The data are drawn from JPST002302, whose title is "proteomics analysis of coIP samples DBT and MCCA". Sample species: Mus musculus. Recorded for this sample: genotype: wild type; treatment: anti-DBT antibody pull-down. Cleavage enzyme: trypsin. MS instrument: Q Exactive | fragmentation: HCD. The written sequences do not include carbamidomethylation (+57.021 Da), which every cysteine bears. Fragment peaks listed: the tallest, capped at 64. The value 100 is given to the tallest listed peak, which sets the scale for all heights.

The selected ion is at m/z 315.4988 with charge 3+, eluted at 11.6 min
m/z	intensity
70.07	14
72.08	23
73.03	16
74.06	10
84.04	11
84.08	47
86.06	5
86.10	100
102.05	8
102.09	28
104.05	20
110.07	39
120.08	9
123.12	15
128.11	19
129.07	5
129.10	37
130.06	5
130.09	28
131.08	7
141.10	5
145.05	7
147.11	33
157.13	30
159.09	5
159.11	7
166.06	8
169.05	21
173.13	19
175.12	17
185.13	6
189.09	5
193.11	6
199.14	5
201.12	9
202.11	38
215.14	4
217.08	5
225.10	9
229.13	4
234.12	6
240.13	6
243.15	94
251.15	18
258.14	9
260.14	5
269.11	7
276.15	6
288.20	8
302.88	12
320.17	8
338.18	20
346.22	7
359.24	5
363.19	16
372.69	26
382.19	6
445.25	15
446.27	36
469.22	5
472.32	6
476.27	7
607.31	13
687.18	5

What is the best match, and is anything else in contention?
SLHMLSEK (prob. 99%)

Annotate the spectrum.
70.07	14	unassigned
72.08	23	unassigned
73.03	16	unassigned
74.06	10	y1(2+)
84.04	11	immonium E-18
84.08	47	immonium K-17
86.06	5	unassigned
86.10	100	immonium L/I
102.05	8	immonium E
102.09	28	unassigned
104.05	20	immonium M
110.07	39	immonium H
120.08	9	unassigned
123.12	15	unassigned
128.11	19	unassigned
129.07	5	unassigned
129.10	37	y1-18
130.06	5	unassigned
130.09	28	y1-17
131.08	7	unassigned
141.10	5	unassigned
145.05	7	unassigned
147.11	33	y1
157.13	30	unassigned
159.09	5	unassigned
159.11	7	unassigned
166.06	8	unassigned
169.05	21	unassigned
173.13	19	a2
175.12	17	unassigned
185.13	6	unassigned
189.09	5	unassigned
193.11	6	unassigned
199.14	5	unassigned
201.12	9	b2
202.11	38	unassigned
215.14	4	unassigned
217.08	5	unassigned
225.10	9	unassigned
229.13	4	unassigned
234.12	6	unassigned
240.13	6	unassigned
243.15	94	unassigned
251.15	18	unassigned
258.14	9	y2-18
260.14	5	unassigned
269.11	7	unassigned
276.15	6	y2
288.20	8	unassigned
302.88	12	unassigned
320.17	8	b3-18
338.18	20	b3
346.22	7	unassigned
359.24	5	unassigned
363.19	16	y3
372.69	26	y6(2+)
382.19	6	int. LHM
445.25	15	unassigned
446.27	36	unassigned
469.22	5	b4
472.32	6	unassigned
476.27	7	y4
607.31	13	y5
687.18	5	unassigned